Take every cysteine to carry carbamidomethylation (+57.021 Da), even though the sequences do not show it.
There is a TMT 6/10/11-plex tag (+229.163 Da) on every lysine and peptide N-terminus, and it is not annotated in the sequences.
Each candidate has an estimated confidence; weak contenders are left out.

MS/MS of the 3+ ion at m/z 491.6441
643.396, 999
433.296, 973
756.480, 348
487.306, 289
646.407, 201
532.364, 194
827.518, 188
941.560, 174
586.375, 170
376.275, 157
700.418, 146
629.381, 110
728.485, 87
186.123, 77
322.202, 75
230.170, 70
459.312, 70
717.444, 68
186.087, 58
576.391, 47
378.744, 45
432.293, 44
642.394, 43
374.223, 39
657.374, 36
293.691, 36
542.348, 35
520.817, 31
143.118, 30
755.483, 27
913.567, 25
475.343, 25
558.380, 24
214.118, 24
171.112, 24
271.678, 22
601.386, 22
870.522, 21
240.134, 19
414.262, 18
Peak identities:
143.118  int GI-CO
171.112  int GI
186.087  int AN
186.123  int NV-CO
214.118  int NV
230.170  intact tag
374.223  b2
376.275  y1
433.296  y2
459.312  a3
487.306  b3
532.364  y3
558.380  a4
586.375  b4
629.381  y4-NH3
643.396  b5
646.407  y4
700.418  y5-NH3
717.444  y5
728.485  a6
756.480  b6
827.518  b7
870.522  y7-NH3
913.567  a8
941.560  b8
Hits:
1. SGIVGLANVGK [very strong]
Formula: C60[13C]8H119N15[15N]2O18; Theoretical neutral mass: 1471.9128 Da; Precursor error: -1.6 ppm; Explained intensity: 90%; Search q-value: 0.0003; Protein's organism: Chaetomium thermophilum; Precursor neutral mass: 1471.910 Da; Order not shown by the fragments: S1-G2

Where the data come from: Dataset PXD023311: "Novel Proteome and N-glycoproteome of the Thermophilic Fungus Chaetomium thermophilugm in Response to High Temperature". The sample comes from Thermochaetoides thermophila. Conditions of this sample: strain: CGMCC 3.17990; material: mycelium; medium: CCM medium; time: 3 days growth; temperature: 30, 50 and 55 °C mixed in one TMT set; fraction: 8. Enzyme used for proteolysis: trypsin. The peptide ions were fragmented by HCD; the mass spectrometer was Q Exactive Plus.